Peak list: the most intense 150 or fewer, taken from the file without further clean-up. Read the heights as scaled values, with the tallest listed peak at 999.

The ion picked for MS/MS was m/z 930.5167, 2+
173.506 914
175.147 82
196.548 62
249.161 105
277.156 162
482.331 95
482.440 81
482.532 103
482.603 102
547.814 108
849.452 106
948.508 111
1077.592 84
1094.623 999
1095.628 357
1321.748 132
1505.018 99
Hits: {"IYVYNLPPALNENIVK": "tentative"}
Observed mass: 1859.019 Da
Marked peaks: y(10)+ 1094.623 | y(10)+ M+1 1095.628 | b(2)+ 277.156 | y(12)+ 1321.748 | y(10)++ 547.814 | a(2)+ 249.161 | y(10)-NH3+ 1077.592

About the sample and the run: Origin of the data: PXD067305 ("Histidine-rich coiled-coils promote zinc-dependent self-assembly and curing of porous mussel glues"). This one is from Mytilus edulis. Gel bands reduced with DTT, alkylated with iodoacetic acid, trypsin digested; nano-LC on Acclaim PepMap C18, 3 h 2-35% acetonitrile gradient; Orbitrap Fusion, MS1 120,000 resolution, HCD MS2 at top speed. Enzymatic digestion was performed using trypsin. Mass spectrometer: Orbitrap Fusion.